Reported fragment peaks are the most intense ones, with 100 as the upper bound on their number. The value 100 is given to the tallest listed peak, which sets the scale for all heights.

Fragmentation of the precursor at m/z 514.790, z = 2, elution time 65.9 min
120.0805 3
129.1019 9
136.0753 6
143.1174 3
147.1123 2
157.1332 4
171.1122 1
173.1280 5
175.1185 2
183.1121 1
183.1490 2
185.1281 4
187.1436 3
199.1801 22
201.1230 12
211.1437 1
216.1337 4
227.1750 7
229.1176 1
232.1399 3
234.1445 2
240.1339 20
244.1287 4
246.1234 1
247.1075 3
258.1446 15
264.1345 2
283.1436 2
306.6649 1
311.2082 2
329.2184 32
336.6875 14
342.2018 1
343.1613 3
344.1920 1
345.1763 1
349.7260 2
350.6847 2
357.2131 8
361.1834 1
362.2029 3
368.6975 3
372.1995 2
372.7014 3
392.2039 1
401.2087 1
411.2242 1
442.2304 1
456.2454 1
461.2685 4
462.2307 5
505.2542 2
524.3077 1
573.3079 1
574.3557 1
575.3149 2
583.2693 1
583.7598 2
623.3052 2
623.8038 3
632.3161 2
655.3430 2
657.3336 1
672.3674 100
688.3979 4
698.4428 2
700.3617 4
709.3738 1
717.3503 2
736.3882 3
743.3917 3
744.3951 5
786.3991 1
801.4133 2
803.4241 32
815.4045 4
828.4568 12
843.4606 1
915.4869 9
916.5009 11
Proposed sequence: ISGVPITEGR
Confidence in the match: 99%
Other possibilities: none
Monoisotopic mass: 1027.5662 Da
Share of listed intensity explained: 55%
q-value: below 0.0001
Residues the ladder does not order: none
Ion assignments:
a2: 173.1280
y1: 175.1185
b2-H2O: 183.1121
int(PI-CO): 183.1490
b2: 201.1230
int(PI): 211.1437
y2: 232.1399
b3-H2O: 240.1339
int(SGV): 244.1287
b3: 258.1446
a4: 329.2184
y6²⁺: 336.6875
b4: 357.2131
y3: 361.1834
y4: 462.2307
y5: 575.3149
y6-NH3: 655.3430
y6: 672.3674
y8: 828.4568
y9: 915.4869
Likely co-fragmented peptide: IIDNLVQSK/2 at m/z 515.30, with y1 147.1123, b2 227.1750, y2 234.1445, b3 342.2018, y3 362.2029, b4 456.2454, y4 461.2685, y5 574.3557, y6 688.3979, y7 803.4241

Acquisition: Sample details: material: cell lysate; treatment: vehicle (DMSO); time: 4 h. Enzyme: trypsin. The spectra were recorded on Orbitrap Fusion.